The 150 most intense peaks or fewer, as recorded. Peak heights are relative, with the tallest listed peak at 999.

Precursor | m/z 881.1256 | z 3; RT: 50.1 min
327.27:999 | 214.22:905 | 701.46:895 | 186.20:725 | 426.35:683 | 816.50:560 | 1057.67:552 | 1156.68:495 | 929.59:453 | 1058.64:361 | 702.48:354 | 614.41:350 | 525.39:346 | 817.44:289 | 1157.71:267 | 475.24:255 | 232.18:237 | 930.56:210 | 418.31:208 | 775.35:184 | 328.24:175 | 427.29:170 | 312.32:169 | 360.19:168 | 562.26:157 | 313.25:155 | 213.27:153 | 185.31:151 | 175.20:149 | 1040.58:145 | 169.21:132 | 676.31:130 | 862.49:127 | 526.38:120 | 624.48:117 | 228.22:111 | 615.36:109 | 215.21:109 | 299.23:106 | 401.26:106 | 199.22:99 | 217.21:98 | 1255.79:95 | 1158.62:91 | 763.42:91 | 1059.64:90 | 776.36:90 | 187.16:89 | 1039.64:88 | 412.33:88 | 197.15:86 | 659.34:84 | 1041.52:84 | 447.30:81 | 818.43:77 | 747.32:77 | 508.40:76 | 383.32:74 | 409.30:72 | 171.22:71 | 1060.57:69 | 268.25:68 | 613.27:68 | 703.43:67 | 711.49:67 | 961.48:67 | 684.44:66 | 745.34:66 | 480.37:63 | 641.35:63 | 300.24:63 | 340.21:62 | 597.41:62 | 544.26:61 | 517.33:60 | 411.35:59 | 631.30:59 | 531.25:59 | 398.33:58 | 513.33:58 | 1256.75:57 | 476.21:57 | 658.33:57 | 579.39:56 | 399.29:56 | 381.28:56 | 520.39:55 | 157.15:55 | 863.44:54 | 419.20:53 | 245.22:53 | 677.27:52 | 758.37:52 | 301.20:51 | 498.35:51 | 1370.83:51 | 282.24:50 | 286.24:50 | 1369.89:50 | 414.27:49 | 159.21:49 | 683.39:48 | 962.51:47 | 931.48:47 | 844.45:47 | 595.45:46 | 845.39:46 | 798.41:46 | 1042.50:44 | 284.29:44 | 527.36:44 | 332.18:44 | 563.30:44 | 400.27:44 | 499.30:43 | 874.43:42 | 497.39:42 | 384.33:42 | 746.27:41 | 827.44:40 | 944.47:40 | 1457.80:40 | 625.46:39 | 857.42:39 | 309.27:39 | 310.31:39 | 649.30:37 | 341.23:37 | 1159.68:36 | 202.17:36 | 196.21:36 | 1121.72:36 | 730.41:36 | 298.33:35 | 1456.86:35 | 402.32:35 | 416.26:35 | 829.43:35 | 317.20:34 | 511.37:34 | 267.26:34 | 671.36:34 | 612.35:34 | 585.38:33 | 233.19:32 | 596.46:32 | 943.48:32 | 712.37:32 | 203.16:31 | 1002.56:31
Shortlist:
  NVLVVVSPFDDSNVVQIDSPVWGR, probability 99%
PTMs: none
Precursor error: +0.1 ppm
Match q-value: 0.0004
Termini: one end was not made by the enzyme
Peaks accounted for: 157.15: y1-H2O | 159.21: imm. W | 175.20: y1 | 186.20: a2 | 196.21: b2-H2O | 197.15: b2-NH3 | 214.22: b2 | 232.18: y2 | 299.23: a3 | 309.27: b3-H2O | 327.27: b3 | 401.26: y3-NH3 | 402.32: y3-NH3 isotope | 418.31: y3 | 419.20: y3 isotope | 426.35: b4 | 427.29: b4 isotope | 508.40: b5-NH3 | 517.33: y4 | 525.39: b5 | 526.38: b5 isotope | 597.41: y5-NH3 | 614.41: y5 | 615.36: y5 isotope | 624.48: b6 | 625.46: b6 isotope | 684.44: y6-NH3 | 701.46: y6 | 702.48: y6 isotope | 711.49: b7 | 712.37: b7 isotope | 816.50: y7 | 817.44: y7 isotope | 929.59: y8 | 930.56: y8 isotope | 1039.64: y9-H2O | 1040.58: y9-NH3 | 1041.52: y9-NH3 isotope | 1057.67: y9 | 1058.64: y9 isotope | 1156.68: y10 | 1157.71: y10 isotope | 1255.79: y11 | 1256.75: y11 isotope | 1369.89: y12 | 1370.83: y12 isotope | 1456.86: y13

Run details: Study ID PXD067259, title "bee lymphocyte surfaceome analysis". The specimen is from Apis mellifera. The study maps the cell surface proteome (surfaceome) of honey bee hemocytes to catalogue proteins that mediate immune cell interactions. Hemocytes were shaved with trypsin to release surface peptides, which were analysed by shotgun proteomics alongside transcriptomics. Hemolymph hemocytes pelleted, washed with EDTA-DPBS or EDTA-ABC, cell-surface shaving with trypsin 1 h at 37°C, supernatant further digested 16 h, Omix tip cleanup; nano LC (uPAC column) on Orbitrap Exploris 240, 60 min DDA shotgun. Sample details: material: hemocytes; extract: cell-surface tryptic shaving peptides. Proteolysis: trypsin. Mass spectrometer: Orbitrap Exploris 240. Fragmentation method: HCD. The fragment scans are low resolution (about ±0.5 m/z).